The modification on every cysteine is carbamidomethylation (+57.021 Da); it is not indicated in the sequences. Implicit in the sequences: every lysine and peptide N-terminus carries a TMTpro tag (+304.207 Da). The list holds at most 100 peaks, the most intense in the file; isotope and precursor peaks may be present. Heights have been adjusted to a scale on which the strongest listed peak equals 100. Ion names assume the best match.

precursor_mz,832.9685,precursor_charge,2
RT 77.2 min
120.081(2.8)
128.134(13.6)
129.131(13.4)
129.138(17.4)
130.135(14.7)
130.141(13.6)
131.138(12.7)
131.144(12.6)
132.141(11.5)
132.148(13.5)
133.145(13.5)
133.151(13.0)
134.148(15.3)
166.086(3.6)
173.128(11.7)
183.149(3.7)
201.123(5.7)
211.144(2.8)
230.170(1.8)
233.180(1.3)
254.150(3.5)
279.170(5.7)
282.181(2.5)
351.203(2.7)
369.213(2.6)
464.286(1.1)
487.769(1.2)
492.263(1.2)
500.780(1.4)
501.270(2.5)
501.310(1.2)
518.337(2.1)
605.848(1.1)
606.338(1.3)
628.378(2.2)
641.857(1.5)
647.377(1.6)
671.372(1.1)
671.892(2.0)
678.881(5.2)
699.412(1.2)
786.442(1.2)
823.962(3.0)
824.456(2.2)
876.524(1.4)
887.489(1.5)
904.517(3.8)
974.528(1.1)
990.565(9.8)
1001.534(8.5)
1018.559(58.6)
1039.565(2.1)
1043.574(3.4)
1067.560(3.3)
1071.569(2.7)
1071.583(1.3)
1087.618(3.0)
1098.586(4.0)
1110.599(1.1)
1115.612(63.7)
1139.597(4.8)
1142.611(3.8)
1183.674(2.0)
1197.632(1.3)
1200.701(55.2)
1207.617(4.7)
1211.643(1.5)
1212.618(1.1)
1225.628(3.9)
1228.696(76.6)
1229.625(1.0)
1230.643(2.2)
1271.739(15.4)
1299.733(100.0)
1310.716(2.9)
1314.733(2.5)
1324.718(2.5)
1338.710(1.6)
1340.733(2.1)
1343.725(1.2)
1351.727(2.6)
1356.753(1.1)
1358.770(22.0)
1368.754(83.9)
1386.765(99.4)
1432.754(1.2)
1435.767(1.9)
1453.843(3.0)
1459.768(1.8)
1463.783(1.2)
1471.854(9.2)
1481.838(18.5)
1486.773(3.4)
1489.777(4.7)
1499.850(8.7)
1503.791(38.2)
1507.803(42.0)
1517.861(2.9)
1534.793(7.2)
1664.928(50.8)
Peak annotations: 166.09: y1 | 279.17: y2 | 647.38: y6 | 518.34: b2 | 904.52: b6 | 1018.56: b7 | 1115.61: b8 | 1228.70: b9 | 1299.73: b10 | 1386.77: b11 | 1499.85: b12 | 501.31: b2-NH3 | 699.41: b4-NH3 | 786.44: b5-NH3 | 887.49: b6-NH3 | 1001.53: b7-NH3 | 500.78: b7-H2O^2 | 501.27: b7-NH3^2 | 1098.59: b8-NH3 | 605.85: b9-H2O^2 | 606.34: b9-NH3^2 | 641.86: b10-NH3^2 | 1368.75: b11-H2O | 1481.84: b12-H2O | 876.52: a6 | 990.57: a7 | 1087.62: a8 | 1200.70: a9 | 1271.74: a10 | 1358.77: a11 | 1471.85: a12 | 823.96: prec-H2O^2 | 1664.93: prec | 173.13: int SI-CO | 183.15: int PI-CO | 201.12: int SI | 211.14: int PI | 282.18: int PIA | 369.21: int PIAS | 120.08: F immonium | 128.13: tag reporter | 129.13: tag reporter | 129.14: tag reporter | 130.14: tag reporter | 130.14: tag reporter | 131.14: tag reporter | 131.14: tag reporter | 132.14: tag reporter | 132.15: tag reporter | 133.15: tag reporter | 133.15: tag reporter | 134.15: tag reporter | 824.46: prec-H2O^2+i
Possible peptides:
1) GRPTSTNPIASIF | 99%
Modifications: only the fixed ones
Monoisotopic mass: 1663.9218 Da
Mass error: +0.4 ppm
Share of listed intensity explained: 83%
Bond coverage: 8 of 12
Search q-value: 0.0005
Neutral mass: 1663.922 Da
Cleavage: one end was not made by the enzyme

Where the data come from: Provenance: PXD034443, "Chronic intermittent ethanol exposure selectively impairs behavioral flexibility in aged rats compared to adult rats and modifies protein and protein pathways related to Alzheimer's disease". Origin (species): Rattus norvegicus. Sample details: material: hippocampus; time: aged (70 weeks old at start); tmt mix: ethanol gavage and water gavage rats; fraction: 10. Cleaved with trypsin. Spectrometer: Q Exactive HF.